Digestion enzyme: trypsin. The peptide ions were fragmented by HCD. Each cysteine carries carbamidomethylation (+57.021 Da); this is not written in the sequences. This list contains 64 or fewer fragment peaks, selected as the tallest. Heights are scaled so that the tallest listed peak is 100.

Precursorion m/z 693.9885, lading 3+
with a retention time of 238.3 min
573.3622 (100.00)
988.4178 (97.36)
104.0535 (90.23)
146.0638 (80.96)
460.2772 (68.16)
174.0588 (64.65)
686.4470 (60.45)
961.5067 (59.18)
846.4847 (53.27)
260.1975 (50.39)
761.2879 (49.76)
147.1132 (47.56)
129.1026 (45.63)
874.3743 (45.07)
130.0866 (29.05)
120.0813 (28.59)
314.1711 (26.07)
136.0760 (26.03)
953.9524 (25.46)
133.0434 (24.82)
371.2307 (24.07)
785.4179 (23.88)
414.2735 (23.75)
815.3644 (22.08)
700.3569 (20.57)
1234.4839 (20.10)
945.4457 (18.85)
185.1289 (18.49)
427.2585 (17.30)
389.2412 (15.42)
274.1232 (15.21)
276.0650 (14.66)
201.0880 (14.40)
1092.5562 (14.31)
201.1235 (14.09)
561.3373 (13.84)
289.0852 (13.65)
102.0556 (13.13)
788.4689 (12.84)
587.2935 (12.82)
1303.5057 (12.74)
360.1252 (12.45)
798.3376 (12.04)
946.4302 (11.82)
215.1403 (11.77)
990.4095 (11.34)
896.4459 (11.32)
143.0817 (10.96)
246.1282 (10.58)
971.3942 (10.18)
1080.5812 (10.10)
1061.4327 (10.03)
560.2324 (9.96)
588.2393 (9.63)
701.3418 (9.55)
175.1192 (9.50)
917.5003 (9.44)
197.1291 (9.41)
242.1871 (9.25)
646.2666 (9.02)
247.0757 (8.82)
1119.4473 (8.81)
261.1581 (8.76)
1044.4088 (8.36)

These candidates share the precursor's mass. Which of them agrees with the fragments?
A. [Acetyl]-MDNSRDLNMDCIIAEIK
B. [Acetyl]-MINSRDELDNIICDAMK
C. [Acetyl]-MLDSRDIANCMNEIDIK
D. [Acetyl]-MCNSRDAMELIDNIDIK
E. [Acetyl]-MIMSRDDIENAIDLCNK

A fits best.

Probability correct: 99%
Interpreted peaks: 102.0556 imm. E, 104.0535 imm. M, 129.1026 y1-H2O+, 130.0866 y1-NH3+, 133.0434 imm. C(cam), 146.0638 a1+, 147.1132 y1+, 174.0588 b1+, 185.1289 internal-IA, 201.0880 internal-AE, 242.1871 y2-H2O+, 246.1282 internal-CI-CO, 247.0757 internal-MD, 260.1975 y2+, 274.1232 internal-CI, 276.0650 internal-DC, 289.0852 b2+, 314.1711 internal-IAE, 371.2307 y3-H2O+, 389.2412 y3+, 427.2585 internal-IIAE, 460.2772 y4+, 560.2324 b9++, 573.3622 y5+, 646.2666 b5+, 686.4470 y6+, 761.2879 b6+, 846.4847 y7+, 874.3743 b7+, 896.4459 y15++, 945.4457 y16-NH3++, 953.9524 y16++, 961.5067 y8+, 971.3942 b8-NH3+, 988.4178 b8+, 1092.5562 y9+, 1119.4473 b9+, 1234.4839 b10+